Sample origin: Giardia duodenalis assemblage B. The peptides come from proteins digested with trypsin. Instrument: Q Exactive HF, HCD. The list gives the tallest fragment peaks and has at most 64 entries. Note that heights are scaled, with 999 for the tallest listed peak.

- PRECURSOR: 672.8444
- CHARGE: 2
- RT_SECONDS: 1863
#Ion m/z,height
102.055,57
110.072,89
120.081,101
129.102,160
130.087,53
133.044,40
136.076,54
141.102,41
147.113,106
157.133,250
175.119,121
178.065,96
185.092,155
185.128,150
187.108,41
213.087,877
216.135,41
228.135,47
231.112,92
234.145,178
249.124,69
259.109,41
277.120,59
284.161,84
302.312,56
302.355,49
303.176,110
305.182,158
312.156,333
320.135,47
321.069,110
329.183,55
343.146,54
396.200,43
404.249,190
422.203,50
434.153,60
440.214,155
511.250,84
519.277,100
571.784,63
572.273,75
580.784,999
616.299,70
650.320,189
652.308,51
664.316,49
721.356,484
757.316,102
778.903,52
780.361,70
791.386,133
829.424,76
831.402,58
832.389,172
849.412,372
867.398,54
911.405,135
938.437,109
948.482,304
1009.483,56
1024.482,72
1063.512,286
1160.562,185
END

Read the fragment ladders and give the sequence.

Neutral precursor mass: 1343.674 Da, from m/z 672.8444 at charge 2+.

y-ion ladder, read starting at the C-terminus, from H2O plus a proton (19.018):
y1 147.113: +128.095 = K
y2 234.145: +87.032 = S
y3 305.182: +71.037 = A
y4 404.249: +99.067 = V
y5 519.277: +115.028 = D
y6 650.320: +131.043 = M
y7 721.356: +71.036 = A
y8 849.412: +128.056 = Q
y9 948.482: +99.070 = V
y10 1063.512: +115.030 = D
y11 1160.562: +97.050 = P
Interval from the last y ion to the full peptide (MH+): 184.12 = a gap, perhaps A + L/I

So far the sequence reads [184.12]PDVQAMDVASK, with masses in place of the unread parts.

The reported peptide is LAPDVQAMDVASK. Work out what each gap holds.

LA accounts for the 184.12 gap (calc. 184.121).
Total: 1343.676 Da calculated, 1343.674 Da from the precursor.

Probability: 99%
Peaks accounted for: 129.102 (y1-H2O), 130.087 (y1-NH3), 147.113 (y1), 157.133 (a2), 185.092 (int(PD-CO)), 185.128 (b2), 213.087 (int(PD)), 216.135 (y2-H2O), 228.135 (int(VQ)), 234.145 (y2), 305.182 (y3), 312.156 (int(PDV)), 404.249 (y4), 440.214 (int(PDVQ)), 511.250 (int(PDVQA)), 519.277 (y5), 571.784 (y11-H2O++), 572.273 (y11-NH3++), 580.784 (y11++), 616.299 (y12++), 650.320 (y6), 721.356 (y7), 831.402 (y8-H2O), 832.389 (y8-NH3), 849.412 (y8), 948.482 (y9), 1063.512 (y10), 1160.562 (y11)